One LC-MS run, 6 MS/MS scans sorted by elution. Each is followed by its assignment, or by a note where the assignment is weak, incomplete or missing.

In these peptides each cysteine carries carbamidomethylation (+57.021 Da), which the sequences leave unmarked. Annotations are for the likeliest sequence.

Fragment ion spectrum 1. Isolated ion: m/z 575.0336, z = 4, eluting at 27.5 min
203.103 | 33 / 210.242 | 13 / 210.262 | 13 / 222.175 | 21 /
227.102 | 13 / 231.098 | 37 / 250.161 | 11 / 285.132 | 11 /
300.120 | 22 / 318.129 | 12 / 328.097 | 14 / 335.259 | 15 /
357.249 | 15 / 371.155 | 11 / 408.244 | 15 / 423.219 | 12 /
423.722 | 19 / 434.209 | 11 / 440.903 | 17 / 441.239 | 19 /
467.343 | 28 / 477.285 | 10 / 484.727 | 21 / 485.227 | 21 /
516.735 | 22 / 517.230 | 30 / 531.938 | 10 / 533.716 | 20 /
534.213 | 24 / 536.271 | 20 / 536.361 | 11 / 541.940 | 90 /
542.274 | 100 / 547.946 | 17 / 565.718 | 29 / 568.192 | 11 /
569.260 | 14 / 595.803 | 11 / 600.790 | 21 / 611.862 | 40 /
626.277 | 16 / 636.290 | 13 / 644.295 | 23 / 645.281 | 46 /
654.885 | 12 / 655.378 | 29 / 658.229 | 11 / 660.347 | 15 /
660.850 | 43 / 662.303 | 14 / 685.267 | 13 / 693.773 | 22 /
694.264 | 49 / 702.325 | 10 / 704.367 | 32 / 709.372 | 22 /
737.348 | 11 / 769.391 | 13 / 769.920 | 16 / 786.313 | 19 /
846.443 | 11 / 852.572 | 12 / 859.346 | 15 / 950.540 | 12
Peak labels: 467.34 (y(4)); 950.54 (y(8)); 660.85 (y(12) 2+); 440.90 (y(12) 3+); 704.37 (y(13) 2+ +S); 231.10 (b(2) +TE); 318.13 (b(3) +S); 662.30 (b(7)); 536.36 (y(5)-H3PO4); 852.57 (y(8)-H3PO4); 611.86 (y(12)-H3PO4 2+); 655.38 (y(13)-H3PO4 2+); 300.12 (b(3)-H2O); 644.30 (b(7)-H2O); 203.10 (a(2)); 371.16 (SPEG internal); 441.24 (y(12) 3+ isotope)
Sequences that fit:
  TESVTSGPMSPEGSPSK[Label:2H(4)]S[Phospho]PSK[Label:2H(4)]K[Label:2H(4)]	0.80
  TESVTSGPMSPEGSPS[Phospho]K[Label:2H(4)]SPSK[Label:2H(4)]K[Label:2H(4)]	0.05

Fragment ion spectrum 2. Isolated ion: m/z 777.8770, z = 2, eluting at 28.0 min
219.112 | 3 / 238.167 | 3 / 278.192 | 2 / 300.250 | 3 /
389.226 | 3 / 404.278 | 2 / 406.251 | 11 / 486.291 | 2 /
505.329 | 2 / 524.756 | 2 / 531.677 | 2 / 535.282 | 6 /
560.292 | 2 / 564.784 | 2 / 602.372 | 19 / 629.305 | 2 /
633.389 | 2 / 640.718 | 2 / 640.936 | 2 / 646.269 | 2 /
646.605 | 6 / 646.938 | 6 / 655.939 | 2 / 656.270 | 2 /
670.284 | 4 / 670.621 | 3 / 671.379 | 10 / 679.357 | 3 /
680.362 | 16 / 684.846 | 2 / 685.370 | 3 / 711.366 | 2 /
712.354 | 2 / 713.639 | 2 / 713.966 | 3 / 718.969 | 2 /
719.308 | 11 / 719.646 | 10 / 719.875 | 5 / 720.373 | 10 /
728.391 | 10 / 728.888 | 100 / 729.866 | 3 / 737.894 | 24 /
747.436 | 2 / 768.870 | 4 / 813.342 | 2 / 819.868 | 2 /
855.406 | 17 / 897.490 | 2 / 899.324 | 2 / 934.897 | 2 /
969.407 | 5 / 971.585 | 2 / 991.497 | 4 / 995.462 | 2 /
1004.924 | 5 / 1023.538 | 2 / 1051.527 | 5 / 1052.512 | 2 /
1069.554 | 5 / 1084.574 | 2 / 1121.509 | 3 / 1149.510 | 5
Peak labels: 406.25 (y(4)); 505.33 (y(5) +V); 602.37 (y(6) +P); 995.46 (y(9) +PES[Phospho]); 684.85 (y(13) 2+); 720.37 (y(14) 2+ +A); 560.29 (b(6)); 1149.51 (b(11)); 389.23 (y(4)-NH3); 897.49 (y(9)-H3PO4); 671.38 (y(14)-H3PO4 2+); 711.37 (y(14)-H2O 2+); 855.41 (b(9)-H3PO4); 1051.53 (b(11)-H3PO4); 1121.51 (a(11)); 728.89 (p-H3PO4 2+); 768.87 (p-H2O 2+)
Sequences that fit:
  DAGGPR[Label:13C(6)]PES[Phospho]PVPAGR[Label:13C(6)]	0.90

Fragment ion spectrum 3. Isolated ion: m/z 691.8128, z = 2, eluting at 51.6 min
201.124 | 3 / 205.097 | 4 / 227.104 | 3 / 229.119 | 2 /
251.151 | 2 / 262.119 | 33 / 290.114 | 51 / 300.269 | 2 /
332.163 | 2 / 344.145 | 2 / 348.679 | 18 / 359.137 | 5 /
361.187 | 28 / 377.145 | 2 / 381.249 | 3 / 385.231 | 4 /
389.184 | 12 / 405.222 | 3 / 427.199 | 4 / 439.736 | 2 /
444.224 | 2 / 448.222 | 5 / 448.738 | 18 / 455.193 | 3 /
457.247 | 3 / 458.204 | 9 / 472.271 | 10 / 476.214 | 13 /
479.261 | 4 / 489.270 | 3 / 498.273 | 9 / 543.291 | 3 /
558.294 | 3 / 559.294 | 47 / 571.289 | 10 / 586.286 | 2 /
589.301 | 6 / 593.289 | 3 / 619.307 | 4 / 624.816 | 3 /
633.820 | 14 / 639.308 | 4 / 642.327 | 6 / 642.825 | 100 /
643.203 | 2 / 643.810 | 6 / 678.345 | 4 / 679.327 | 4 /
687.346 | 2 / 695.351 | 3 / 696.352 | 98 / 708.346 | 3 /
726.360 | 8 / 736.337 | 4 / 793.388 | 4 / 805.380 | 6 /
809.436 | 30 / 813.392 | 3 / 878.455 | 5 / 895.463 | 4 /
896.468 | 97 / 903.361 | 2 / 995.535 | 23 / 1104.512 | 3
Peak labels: 385.23 (y(3) +GFR[Label:13C(6)]); 559.29 (y(5) +SS); 696.35 (y(6) +H); 348.68 (y(6) 2+); 809.44 (y(7) +I); 405.22 (y(7) 2+); 896.47 (y(8) +S); 448.74 (y(8) 2+); 995.54 (y(9) +V); 498.27 (y(9) 2+); 678.35 (y(6)-H2O); 679.33 (y(6)-NH3); 878.46 (y(8)-H2O); 439.74 (y(8)-H2O 2+); 489.27 (y(9)-H2O 2+); 571.29 (y(10)-NH3 2+); 290.11 (b(3)-H3PO4); 389.18 (b(4)-H3PO4); 476.21 (b(5)-H3PO4); 589.30 (b(6)-H3PO4); 726.36 (b(7)-H3PO4); 813.39 (b(8)-H3PO4); 1104.51 (b(11)-H3PO4); 642.83 (p-H3PO4 2+); 201.12 (SI internal); 205.10 (GF internal); 251.15 (IH internal)
Sequences that fit:
  GS[Phospho]YVSIHSSGFR[Label:13C(6)]	0.99

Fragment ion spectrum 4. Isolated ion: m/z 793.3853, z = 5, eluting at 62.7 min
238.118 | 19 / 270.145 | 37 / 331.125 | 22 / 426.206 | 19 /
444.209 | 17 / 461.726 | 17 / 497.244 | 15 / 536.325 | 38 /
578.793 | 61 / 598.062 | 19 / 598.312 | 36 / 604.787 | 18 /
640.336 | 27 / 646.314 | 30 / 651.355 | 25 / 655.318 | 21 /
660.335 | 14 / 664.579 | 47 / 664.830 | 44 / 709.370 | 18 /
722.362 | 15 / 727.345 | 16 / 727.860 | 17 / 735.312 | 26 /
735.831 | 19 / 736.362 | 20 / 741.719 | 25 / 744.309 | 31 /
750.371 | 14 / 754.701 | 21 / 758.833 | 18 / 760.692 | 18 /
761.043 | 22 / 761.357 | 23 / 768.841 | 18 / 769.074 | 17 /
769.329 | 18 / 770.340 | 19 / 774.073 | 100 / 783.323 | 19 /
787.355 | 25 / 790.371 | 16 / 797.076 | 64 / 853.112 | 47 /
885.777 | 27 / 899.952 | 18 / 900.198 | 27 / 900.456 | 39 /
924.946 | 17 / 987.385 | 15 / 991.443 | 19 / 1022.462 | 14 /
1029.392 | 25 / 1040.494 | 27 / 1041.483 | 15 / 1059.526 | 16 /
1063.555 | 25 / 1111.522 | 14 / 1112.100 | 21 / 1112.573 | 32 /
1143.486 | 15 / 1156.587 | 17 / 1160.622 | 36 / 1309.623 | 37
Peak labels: 536.33 (y(6)); 270.15 (b(3) +TPA); 426.21 (b(8) 2+); 461.73 (b(9) 2+ +A); 497.24 (b(10) 2+ +A); 604.79 (b(13) 2+ +SAG); 1309.62 (b(14) +T); 655.32 (b(14) 2+); 646.31 (b(14)-H2O 2+)
Sequences that fit:
  TPAPSYPHAASAGTPASPPPLHR[Label:13C(6)]PEAY[Phospho]PPSSHNGGLGAR[Label:13C(6)]	0.35
  TPAPSYPHAASAGTPAS[Phospho]PPPLHR[Label:13C(6)]PEAYPPSSHNGGLGAR[Label:13C(6)]	0.15

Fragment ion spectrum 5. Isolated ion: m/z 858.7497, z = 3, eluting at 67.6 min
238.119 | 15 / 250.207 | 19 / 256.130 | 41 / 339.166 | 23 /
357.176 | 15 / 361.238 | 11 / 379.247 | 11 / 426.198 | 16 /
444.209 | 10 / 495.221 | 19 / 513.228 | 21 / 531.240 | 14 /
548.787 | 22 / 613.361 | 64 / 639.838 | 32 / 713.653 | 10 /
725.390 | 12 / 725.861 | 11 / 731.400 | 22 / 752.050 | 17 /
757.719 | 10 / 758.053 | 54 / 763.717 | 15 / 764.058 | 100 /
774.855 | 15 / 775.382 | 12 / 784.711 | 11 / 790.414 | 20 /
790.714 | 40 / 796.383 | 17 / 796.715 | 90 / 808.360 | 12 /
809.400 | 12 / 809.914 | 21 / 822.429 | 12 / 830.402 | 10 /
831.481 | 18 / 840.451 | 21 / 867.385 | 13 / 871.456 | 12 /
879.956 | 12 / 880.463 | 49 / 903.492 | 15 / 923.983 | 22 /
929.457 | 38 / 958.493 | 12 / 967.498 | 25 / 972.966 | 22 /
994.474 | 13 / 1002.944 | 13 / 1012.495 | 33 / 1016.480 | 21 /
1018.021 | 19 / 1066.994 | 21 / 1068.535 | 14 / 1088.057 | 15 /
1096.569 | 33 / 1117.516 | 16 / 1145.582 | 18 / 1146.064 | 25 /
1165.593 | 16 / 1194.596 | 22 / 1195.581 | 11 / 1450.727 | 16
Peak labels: 250.21 (y(2) +VK[Label:2H(4)]); 379.25 (y(3) +E); 613.36 (y(5) +PH); 867.39 (y(7) +SS[Phospho]); 1096.57 (y(9) +PK[Label:2H(4)]); 548.79 (y(9) 2+); 774.86 (y(13) 2+); 929.46 (y(16) 2+ +PLV); 972.97 (y(17) 2+ +S); 1016.48 (y(18) 2+ +S); 1066.99 (y(19) 2+ +T); 1117.52 (y(20) 2+ +T); 1146.06 (y(21) 2+ +G); 796.72 (y(22) 3+ +P); 361.24 (y(3)-H2O); 1165.59 (y(10)-H3PO4); 639.84 (y(11)-H3PO4 2+); 1450.73 (y(13)-H3PO4); 725.86 (y(13)-H3PO4 2+); 775.38 (y(14)-H3PO4 2+); 880.46 (y(16)-H3PO4 2+); 923.98 (y(17)-H3PO4 2+); 967.50 (y(18)-H3PO4 2+); 1018.02 (y(19)-H3PO4 2+); 1068.54 (y(20)-H3PO4 2+); 1145.58 (y(22)-H3PO4 2+); 796.38 (b(9)-H2O); 238.12 (PGT-H2O internal); 256.13 (PGT internal); 357.18 (PGTT internal); 444.21 (PGTTS internal); 531.24 (PGTTSS internal)
Sequences that fit:
  SVPGTTSSPLVGDIS[Phospho]PK[Label:2H(4)]SS[Phospho]PHEVK[Label:2H(4)]	0.80
  SVPGTTSSPLVGDIS[Phospho]PK[Label:2H(4)]S[Phospho]SPHEVK[Label:2H(4)]	0.20

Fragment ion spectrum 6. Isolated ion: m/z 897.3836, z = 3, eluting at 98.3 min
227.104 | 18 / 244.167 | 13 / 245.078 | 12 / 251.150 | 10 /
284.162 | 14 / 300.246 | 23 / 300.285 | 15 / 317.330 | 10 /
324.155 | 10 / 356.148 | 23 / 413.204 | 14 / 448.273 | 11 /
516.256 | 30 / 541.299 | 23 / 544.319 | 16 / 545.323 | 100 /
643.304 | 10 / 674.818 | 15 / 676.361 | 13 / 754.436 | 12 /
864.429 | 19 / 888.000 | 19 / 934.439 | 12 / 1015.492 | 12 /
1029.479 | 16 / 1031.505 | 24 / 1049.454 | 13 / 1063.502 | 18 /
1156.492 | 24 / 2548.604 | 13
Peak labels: 448.27 (y(4)); 545.32 (y(5) +P); 676.36 (y(6) +M); 934.44 (y(8) +EE); 1031.51 (y(9) +P); 516.26 (y(9) 2+); 284.16 (b(3)-H3PO4); 324.16 (PPE internal); 356.15 (EPE internal)
Sequences that fit:
  TLS[Phospho]VAAAFNEDEDSEPEEMPPEAK[Label:2H(4)]	0.45
  T[Phospho]LSVAAAFNEDEDSEPEEMPPEAK[Label:2H(4)]	0.20
  TLSVAAAFNEDEDS[Phospho]EPEEMPPEAK[Label:2H(4)]	0.20

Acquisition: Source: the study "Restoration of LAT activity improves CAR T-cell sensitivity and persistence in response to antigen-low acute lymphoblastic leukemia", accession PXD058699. Species sampled: Homo sapiens. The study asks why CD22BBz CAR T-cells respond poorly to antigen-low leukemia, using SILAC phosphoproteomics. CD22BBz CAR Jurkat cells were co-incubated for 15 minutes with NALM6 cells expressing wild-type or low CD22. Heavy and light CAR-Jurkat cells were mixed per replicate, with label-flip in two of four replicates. Conditions of this sample: strain: Jurkat (CD22BBz CAR clone) co-incubated with NALM6; material: cells; time: 15 min co-incubation; extract: phosphopeptides (TiO2 and Fe-NTA enrichment); fraction: high pH fraction 5. Digestion: trypsin. These are HCD spectra acquired on Q Exactive HF-X.